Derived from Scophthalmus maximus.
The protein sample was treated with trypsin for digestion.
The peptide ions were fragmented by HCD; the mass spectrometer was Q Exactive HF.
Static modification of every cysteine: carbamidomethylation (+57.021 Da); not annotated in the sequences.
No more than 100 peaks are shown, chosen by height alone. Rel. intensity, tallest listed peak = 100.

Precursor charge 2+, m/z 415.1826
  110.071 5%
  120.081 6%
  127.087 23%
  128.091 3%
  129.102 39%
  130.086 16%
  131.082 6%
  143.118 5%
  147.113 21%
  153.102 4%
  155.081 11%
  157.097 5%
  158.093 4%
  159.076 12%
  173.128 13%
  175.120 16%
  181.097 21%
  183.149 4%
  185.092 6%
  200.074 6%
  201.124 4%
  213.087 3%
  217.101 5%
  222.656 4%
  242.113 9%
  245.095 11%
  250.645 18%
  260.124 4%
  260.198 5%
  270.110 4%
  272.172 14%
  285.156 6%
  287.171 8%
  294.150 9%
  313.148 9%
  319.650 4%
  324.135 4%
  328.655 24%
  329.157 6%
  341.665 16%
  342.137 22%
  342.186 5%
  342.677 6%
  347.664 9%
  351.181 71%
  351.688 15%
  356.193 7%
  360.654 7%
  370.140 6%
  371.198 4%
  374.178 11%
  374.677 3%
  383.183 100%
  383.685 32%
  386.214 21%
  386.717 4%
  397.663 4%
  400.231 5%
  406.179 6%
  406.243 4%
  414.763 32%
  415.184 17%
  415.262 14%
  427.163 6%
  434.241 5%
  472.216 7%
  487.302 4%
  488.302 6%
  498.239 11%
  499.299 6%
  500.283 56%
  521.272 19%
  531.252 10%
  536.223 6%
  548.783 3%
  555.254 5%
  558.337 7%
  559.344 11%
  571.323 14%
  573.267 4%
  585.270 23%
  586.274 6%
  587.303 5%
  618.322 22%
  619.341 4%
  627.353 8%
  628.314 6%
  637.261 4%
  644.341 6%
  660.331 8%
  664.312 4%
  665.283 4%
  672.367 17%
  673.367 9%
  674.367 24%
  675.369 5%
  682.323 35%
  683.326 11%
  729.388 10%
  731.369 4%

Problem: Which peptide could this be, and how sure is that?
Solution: M[Oxidation]PSFGM[Oxidation]K 0.99

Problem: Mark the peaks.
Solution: 383.183 is precursor-64^2+, 129.102 is y1-18, 682.323 is y6, 383.685 is precursor-64^2+ 13C, 585.270 is y5, 618.322 is y6-64, 181.097 is b2-64, 147.113 is y1, 521.272 is y5-64, 415.184 is precursor^2+, 341.665 is y6^2+, 130.086 is y1-17, 498.239 is y4, 245.095 is b2, 683.326 is y6 13C, 294.150 is y2, 287.171 is y3-64, 472.216 is b5-64, 586.274 is y5 13C, 120.081 is F immonium, 406.179 is precursor-18^2+, 217.101 is a2, 434.241 is y4-64, 664.312 is y6-18
Further peaks fit a co-eluting peptide: TGTAPLDR (2+, m/z 415.72): 159.076 is b2, 175.120 is y1, 260.124 is b3, 500.283 is y4, 571.323 is y5, 672.367 is y6, 729.388 is y7